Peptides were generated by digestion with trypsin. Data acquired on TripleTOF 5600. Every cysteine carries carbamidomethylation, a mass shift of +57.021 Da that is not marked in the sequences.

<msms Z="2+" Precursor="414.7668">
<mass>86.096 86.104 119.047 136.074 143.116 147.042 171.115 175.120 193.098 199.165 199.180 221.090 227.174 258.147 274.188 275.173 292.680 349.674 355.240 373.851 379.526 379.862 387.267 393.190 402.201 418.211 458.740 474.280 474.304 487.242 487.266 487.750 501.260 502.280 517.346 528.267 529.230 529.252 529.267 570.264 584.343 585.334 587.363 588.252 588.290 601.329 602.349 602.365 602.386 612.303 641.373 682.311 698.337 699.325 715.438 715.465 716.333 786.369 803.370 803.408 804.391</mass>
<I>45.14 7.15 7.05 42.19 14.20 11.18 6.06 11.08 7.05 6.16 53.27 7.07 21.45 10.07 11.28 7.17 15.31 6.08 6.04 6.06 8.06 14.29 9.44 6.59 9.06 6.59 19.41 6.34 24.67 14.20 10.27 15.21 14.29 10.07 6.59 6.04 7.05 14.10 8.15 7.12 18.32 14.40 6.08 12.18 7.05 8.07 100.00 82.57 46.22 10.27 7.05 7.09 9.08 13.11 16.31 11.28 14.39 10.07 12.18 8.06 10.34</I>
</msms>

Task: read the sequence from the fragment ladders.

Precursor at m/z 414.7668 and 2+, hence neutral mass 827.519 Da.

y ions: C-terminus first, starting mass water plus a proton (19.018):
y1 175.120: +156.102 = R
y2 274.188: +99.068 = V
y3 387.267: +113.079 = L/I
y4 474.304: +87.037 = S
y5 602.365: +128.061 = Q
y6 715.438: +113.073 = L/I
From the last y ion to the intact peptide (MH+): 113.09 = L/I

For the b series, read from the N-terminus and start from a proton (1.007):
b2 227.174: +226.167 = perhaps L/I + L/I
b3 355.240: +128.066 = Q

The assignment is LIQSIVR, and calculation gives its mass as 827.523 Da. These steps cannot tell L from I.

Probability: 99%
Marked peaks: 175.120 is y1; 274.188 is y2; 387.267 is y3; 474.304 is y4; 602.365 is y5; 715.438 is y6; 227.174 is b2; 355.240 is b3; 584.343 is y5-H2O; 585.334 is y5-NH3; 292.680 is y5-H2O^2+; 199.180 is a2; 86.096 is immonium L/I